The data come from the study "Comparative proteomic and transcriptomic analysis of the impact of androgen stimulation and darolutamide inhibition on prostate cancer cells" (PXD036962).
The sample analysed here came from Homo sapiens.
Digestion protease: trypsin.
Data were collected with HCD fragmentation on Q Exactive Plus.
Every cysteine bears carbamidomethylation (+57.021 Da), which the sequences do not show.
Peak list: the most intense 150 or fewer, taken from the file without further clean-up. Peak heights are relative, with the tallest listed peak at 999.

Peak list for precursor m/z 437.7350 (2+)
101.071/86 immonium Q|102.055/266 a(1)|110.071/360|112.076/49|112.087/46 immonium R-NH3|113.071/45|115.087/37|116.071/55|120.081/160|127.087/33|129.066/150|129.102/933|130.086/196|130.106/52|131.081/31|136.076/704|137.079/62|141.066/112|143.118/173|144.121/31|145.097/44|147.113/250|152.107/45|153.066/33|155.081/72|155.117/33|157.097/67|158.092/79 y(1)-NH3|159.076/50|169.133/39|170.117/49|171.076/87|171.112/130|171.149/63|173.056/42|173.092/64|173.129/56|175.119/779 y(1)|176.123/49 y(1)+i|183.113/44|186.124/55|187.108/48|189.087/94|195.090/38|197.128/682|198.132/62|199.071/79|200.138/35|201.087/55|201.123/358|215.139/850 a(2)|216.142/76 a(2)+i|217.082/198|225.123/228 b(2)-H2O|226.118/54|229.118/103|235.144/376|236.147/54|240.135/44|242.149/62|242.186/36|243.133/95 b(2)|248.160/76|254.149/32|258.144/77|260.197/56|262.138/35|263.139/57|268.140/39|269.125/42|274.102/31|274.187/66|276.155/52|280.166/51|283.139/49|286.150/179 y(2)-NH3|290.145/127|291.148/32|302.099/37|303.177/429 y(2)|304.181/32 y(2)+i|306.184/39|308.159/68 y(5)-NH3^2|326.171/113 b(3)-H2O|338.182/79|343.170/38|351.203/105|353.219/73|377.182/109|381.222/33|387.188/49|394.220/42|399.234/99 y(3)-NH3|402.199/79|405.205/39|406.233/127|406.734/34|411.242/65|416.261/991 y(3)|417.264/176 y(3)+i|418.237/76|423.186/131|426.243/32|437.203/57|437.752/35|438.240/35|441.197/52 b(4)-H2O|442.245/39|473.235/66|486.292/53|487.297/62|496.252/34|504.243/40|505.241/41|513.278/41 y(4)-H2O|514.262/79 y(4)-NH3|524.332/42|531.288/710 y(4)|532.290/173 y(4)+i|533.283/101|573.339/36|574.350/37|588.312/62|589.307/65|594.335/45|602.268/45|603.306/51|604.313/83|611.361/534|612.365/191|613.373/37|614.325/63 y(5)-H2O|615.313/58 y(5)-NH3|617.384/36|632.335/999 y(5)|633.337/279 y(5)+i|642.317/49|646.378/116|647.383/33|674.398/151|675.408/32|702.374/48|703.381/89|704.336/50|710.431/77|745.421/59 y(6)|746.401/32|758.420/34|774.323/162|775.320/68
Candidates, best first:
1) ELTDLQR: 99%
Precursor error: -0.2 ppm
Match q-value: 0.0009
Protein match: Ubiquitin-conjugating enzyme E2 D4 (UBE2D4, Q9Y2X8)
Position in protein: 9-15
Organism: Homo sapiens
Residues whose order the peaks leave open: none